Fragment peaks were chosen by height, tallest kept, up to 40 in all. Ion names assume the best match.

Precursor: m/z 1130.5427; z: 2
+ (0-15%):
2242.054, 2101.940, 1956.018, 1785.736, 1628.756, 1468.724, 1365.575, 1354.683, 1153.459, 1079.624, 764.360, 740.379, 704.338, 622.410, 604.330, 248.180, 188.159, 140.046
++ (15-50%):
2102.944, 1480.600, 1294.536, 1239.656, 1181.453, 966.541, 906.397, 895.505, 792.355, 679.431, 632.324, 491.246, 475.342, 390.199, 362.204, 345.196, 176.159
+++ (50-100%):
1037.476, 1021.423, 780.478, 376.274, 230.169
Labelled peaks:
376.274 → y1
475.342 → y2
622.410 → y3
679.431 → y4
780.478 → y5
895.505 → y6
966.541 → y7
1079.624 → y8
1239.656 → y9
1354.683 → y10
1468.724 → y11
1628.756 → y12
390.199 → b1
632.324 → b3
792.355 → b4
906.397 → b5
1021.423 → b6
1181.453 → b7
1294.536 → b8
1365.575 → b9
1480.600 → b10
1785.736 → b13
362.204 → a1
491.246 → a2
604.330 → a3
764.360 → a4
1153.459 → a7
230.169 → tag ion
Proposed sequence: (tmt)-C(cam)EIC(cam)NDC(cam)LADTGFVK(tmt)
Probability: 99%
Other contenders: none
Molecular formula: C89[13C]8H156N22[15N]2O31S3; Calculated monoisotopic mass: 2259.0740 Da; Error: -1.4 ppm; Explained intensity: 78%; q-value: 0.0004; Taxon: Nematostella vectensis

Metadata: The sample analysed here came from Nematostella vectensis. Sample conditions: material: decellularized mesoglea (extracellular matrix). Digestion was done with trypsin. Acquisition instrument: Q Exactive.